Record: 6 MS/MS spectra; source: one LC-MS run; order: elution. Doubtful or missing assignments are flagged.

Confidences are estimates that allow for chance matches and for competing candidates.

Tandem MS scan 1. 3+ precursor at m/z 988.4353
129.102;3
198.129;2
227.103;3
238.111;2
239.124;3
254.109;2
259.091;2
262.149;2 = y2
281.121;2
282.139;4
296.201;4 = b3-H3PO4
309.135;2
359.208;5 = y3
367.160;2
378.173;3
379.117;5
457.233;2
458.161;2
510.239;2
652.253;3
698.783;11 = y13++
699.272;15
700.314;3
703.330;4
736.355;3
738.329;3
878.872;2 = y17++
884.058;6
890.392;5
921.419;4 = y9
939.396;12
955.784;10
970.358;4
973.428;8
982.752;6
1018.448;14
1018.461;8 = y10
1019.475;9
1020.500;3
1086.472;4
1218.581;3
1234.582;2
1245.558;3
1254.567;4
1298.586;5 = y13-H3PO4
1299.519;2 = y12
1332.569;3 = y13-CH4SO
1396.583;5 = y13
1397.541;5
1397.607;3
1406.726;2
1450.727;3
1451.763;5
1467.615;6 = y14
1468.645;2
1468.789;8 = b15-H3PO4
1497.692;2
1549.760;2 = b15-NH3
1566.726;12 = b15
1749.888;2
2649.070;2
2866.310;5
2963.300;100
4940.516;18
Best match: IS(ph)LPSSKPTSQSTTAPNS(ph)PPSSGSM(ox)PSR at M+1, very low; or ISLPS(ph)SKPTSQSTTAPNS(ph)PPSSGSM(ox)PSR at M+1, very low; or ISLPSS(ph)KPTSQSTTAPNS(ph)PPSSGSM(ox)PSR at M+1, very low; or ISLPSSKPTS(ph)QSTTAPNS(ph)PPSSGSM(ox)PSR at M+1, very low
Neutral mass: 2962.284 Da (M+1 peak)

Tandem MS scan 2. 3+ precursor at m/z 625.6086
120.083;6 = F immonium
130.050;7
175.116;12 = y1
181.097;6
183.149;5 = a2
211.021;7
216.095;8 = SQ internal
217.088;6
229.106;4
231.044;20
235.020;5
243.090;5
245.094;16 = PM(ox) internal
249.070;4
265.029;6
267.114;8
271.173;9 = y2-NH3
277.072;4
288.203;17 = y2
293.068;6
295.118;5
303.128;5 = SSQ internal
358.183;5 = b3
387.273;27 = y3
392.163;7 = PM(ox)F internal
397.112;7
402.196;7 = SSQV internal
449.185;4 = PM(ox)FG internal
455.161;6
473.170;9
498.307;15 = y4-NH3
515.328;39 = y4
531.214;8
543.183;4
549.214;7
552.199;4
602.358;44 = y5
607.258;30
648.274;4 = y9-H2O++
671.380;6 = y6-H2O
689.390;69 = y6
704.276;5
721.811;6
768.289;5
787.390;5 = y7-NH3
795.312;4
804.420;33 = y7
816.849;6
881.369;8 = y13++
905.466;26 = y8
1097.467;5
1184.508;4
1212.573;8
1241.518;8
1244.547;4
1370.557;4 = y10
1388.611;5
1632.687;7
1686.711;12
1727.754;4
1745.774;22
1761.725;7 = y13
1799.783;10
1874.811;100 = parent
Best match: LPM(ox)FGC(gsh)TDSSQVLR, fairly high
Modified residues: oxidation on M3 and glutathionylation on C6; Explained intensity: 63%; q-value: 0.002; Neutral mass: 1873.804 Da; Order not shown by the fragments: P2-M3, G5-C6

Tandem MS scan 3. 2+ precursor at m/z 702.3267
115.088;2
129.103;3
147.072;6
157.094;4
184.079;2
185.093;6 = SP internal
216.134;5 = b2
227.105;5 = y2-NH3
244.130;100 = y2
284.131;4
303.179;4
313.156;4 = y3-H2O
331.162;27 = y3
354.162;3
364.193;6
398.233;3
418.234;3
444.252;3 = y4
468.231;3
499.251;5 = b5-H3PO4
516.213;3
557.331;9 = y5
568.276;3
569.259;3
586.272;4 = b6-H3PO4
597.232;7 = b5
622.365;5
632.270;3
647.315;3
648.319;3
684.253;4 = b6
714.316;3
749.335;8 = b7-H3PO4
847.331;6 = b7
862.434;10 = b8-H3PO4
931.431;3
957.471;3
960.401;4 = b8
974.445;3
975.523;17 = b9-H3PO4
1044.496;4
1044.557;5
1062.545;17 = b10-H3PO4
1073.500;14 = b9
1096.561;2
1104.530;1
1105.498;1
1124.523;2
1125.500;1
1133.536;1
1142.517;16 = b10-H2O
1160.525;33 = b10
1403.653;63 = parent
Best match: SKS(ph)DVSYLLSPQ, fairly high
Modified residues: phosphorylation on S3; Explained intensity: 80%; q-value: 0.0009; Neutral mass: 1402.639 Da; Order not shown by the fragments: S1-K2, S3-V5, P11-Q12

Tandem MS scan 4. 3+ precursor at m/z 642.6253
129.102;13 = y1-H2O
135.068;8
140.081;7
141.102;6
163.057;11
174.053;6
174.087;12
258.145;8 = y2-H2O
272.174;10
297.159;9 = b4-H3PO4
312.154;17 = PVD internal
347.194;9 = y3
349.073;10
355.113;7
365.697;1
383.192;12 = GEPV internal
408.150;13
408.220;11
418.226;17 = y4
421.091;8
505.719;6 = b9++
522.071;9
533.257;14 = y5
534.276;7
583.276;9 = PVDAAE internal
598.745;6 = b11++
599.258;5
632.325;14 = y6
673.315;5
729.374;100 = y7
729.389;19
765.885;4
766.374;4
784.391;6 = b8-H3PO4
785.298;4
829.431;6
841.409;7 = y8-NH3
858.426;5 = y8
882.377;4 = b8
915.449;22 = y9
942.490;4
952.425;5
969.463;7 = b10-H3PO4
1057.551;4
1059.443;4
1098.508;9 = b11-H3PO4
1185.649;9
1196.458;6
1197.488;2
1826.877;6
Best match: AGS(ph)VEKTEQGEPVDAAEK at M+1, medium; or AGSVEKT(ph)EQGEPVDAAEK at M+1, very low
Neutral mass: 1924.854 Da (M+1 peak)

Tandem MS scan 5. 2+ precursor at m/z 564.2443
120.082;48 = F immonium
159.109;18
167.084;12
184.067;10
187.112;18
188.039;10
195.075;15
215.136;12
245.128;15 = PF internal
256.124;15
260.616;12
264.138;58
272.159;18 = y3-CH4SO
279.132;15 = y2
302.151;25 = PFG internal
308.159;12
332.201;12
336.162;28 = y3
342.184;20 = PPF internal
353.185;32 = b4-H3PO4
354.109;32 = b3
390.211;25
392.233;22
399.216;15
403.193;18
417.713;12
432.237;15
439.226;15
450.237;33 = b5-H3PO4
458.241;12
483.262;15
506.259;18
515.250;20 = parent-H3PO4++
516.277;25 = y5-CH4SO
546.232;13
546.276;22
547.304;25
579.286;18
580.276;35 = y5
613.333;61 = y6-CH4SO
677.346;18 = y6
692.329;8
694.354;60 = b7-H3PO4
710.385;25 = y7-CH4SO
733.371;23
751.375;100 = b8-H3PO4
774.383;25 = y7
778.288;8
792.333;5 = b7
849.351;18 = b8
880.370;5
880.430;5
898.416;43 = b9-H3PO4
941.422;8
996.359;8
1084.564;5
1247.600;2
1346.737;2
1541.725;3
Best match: SVS(ph)PPPFGM(ox)L, medium; or S(ph)VSPPPFGM(ox)L, very low
Neutral mass: 1126.474 Da

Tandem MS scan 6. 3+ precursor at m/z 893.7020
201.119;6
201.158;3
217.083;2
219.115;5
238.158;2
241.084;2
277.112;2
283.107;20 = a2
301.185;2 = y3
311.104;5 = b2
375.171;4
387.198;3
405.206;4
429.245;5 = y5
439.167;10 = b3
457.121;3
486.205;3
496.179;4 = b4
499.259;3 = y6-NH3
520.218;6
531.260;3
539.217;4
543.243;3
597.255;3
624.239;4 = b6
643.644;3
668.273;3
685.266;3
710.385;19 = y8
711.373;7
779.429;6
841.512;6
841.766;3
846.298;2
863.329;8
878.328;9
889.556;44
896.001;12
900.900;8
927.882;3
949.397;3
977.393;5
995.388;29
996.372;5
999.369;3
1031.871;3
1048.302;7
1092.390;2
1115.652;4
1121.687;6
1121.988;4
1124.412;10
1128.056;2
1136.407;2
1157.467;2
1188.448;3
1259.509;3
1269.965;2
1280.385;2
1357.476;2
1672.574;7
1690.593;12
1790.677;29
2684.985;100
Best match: M(ox)YQGGAGGGEGAAPSYGGTDS(ph)PPSGAGPK at M+2, low; or M(ox)YQGGAGGGEGAAPSYGGT(ph)DSPPSGAGPK at M+2, very low
Neutral mass: 2678.084 Da (M+2 peak)

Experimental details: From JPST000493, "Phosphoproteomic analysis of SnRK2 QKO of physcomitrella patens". The study looks for phosphoproteins that act downstream of SnRK2 protein kinases in abscisic acid (ABA) signalling in the moss Physcomitrella patens. Phosphoproteomes of a SnRK2 quadruple knockout mutant were measured by label-free LC-MS/MS, presumably alongside wild type. Experimental condition: organism: Physcomitrella patens. Digest: trypsin. Acquisition instrument: TripleTOF 5600.